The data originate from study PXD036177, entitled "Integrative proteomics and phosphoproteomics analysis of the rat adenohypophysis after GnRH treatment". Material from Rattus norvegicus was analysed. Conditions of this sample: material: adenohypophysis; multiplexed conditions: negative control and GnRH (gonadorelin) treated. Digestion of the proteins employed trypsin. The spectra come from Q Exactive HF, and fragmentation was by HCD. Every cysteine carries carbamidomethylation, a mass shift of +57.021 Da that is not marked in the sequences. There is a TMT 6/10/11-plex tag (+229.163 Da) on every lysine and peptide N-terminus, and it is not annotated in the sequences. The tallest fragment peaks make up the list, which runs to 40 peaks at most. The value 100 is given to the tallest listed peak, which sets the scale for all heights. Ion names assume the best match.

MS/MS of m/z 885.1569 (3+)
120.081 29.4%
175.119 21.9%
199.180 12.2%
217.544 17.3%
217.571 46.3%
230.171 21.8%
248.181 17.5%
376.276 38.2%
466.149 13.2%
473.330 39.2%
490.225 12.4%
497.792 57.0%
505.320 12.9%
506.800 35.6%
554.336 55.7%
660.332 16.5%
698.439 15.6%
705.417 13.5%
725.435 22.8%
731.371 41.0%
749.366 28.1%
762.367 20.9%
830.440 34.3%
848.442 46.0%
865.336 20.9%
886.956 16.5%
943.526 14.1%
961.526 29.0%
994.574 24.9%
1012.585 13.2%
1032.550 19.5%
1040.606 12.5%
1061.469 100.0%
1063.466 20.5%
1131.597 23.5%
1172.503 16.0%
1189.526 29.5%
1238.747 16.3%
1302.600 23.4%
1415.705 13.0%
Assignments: {"y9": 1061.47, "y10": 1189.53, "b8-H2O": 994.57, "y11": 1302.60, "b5": 725.44, "y1": 175.12, "whole tag": 230.17, "b10": 1238.75, "y10-NH3": 1172.50, "b8": 1012.59, "y12": 1415.71}
Putative IDs:
1) VPLGESVTLLLIQPQCASDLDR	90%
Calculated monoisotopic mass: 2652.4359 Da | Intensity explained: 28% | From protein: Angiotensinogen (Agt, P01015) | Taxon: Rattus norvegicus | Neutral mass: 2652.449 Da | Order not fixed by the main ion series: V1-E5, S6-T8, P14-D21
Likely co-fragmented peptide: TASEMVLADDNFSTIVAAVEEGR/3 at m/z 885.45, with y4 490.23, y6 660.33, y7 731.37, b5 749.37, y8 830.44, b6 848.44, b7 961.53, y11 1131.60